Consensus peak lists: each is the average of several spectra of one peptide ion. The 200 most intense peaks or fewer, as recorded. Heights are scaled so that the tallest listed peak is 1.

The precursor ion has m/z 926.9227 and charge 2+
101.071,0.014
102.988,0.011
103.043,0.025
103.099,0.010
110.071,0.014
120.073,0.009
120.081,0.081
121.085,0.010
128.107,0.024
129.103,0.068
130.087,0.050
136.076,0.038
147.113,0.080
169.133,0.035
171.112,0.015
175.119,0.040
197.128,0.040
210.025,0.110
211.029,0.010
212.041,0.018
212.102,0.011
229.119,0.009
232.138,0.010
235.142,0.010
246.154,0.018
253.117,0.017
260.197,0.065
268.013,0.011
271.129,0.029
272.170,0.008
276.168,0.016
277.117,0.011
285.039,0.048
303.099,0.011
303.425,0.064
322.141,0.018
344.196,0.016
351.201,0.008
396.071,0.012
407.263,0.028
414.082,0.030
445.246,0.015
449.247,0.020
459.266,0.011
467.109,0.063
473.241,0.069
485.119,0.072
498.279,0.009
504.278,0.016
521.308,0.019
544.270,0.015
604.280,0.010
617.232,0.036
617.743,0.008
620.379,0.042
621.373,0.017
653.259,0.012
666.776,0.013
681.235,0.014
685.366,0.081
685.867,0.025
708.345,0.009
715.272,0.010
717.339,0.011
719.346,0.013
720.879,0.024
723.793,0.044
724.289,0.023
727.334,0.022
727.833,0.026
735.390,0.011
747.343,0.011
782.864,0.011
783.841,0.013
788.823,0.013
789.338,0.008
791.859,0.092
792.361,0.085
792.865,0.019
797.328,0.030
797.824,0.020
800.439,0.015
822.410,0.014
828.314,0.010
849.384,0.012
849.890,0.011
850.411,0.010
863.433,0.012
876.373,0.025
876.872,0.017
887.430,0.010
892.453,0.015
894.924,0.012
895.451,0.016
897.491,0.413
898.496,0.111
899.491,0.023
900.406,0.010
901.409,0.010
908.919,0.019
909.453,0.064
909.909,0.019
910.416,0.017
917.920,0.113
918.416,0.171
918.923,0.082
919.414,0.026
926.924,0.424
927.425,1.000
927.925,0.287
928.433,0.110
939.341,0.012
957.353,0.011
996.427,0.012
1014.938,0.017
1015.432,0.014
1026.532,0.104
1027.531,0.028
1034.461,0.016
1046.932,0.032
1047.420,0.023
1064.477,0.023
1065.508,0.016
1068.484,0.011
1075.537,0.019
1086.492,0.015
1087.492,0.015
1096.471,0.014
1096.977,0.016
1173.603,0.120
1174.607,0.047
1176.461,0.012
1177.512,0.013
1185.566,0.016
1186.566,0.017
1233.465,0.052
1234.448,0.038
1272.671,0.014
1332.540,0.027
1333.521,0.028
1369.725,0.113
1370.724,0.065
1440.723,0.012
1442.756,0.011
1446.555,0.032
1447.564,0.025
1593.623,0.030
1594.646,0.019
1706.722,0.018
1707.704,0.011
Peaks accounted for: 147.113: y1 +K, 260.197: y2 +L, 407.263: y3 +F, 521.308: y4 +N, 620.379: y5 +V, 735.390: y6 +D, 727.334: y12^2+, 791.859: y13^2+ +E, 849.384: y14^2+ +D, 271.129: b2 +[+42.0106]-LD, 617.232: b5 +EGC[+57.0215], 1233.465: b10, 1332.540: b11 +V, 666.776: b11^2+, 1446.555: b12 +N, 723.793: b12^2+, 1593.623: b13 +F, 797.328: b13^2+, 1706.722: b14 +L, 129.103: y1-18, 130.087: y1-17, 504.278: y4-17, 782.864: y13-18^2+, 253.117: b2-18, 715.272: b12-17^2+, 788.823: b13-17^2+, 128.107: a1, 917.920: precursor-18^2+, 918.416: precursor-17^2+, 926.924: precursor^2+, 120.081: imm F, 121.085: imm F iso1, 621.373: y5 iso1, 724.289: b12^2+ iso1, 727.833: y12^2+ iso1, 789.338: b13-17^2+ iso1, 792.361: y13^2+ iso1, 792.865: y13^2+ iso2, 797.824: b13^2+ iso1, 849.890: y14^2+ iso1, 918.923: precursor-17^2+ iso1, 919.414: precursor-17^2+ iso2, 1234.448: b10 iso1, 1333.521: b11 iso1, 1447.564: b12 iso1, 1594.646: b13 iso1, 1707.704: b14 iso1
Sequence: [+42.0106]-LDEGC[+57.0215]TERDDVNFLK (almost certain, 99%)
Matched intensity: 33%; Species: Escherichia coli

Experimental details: The material is from Escherichia coli. Frag. method: HCD.